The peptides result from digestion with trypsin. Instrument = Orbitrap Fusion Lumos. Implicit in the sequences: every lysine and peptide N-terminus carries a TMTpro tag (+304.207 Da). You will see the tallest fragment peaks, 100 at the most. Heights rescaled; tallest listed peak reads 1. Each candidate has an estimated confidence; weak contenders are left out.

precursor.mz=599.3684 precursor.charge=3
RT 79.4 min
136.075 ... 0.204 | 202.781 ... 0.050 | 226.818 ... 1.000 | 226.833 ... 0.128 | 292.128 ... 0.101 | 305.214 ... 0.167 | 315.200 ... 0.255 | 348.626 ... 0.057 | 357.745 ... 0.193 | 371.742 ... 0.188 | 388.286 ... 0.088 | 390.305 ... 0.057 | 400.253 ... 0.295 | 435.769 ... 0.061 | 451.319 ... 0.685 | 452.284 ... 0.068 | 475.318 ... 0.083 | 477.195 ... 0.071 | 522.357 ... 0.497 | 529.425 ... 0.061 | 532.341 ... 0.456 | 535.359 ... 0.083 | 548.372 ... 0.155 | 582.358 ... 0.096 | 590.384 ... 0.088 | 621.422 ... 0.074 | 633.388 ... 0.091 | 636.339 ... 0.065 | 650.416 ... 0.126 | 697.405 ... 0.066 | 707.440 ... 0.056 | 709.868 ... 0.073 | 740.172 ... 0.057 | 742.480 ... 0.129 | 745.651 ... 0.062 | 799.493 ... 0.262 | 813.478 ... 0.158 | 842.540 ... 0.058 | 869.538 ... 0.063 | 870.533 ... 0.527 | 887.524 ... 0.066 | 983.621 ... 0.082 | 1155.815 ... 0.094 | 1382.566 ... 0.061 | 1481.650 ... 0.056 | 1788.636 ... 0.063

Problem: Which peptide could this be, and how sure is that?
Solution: GLGPIGAIYQAK (99%)

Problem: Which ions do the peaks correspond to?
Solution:
136.075  imm(Y)
292.128  YQ internal
305.214  tag ion
451.319  y1
452.284  PIGAI internal
475.318  b2
522.357  y2
532.341  b3
633.388  y3-NH3
650.416  y3
742.480  b5
799.493  b6
813.478  y4
842.540  a7
870.533  b7
983.621  b8

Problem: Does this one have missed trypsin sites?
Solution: Count: 0.

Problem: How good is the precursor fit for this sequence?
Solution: A theoretical m/z of 599.3690 puts the error at -1.1 ppm.

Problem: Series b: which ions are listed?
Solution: b2, b3, b5, b6, b7 and b8.

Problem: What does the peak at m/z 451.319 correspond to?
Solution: For m/z 451.319, the assignment is y1: the last residue (K), charge 1+.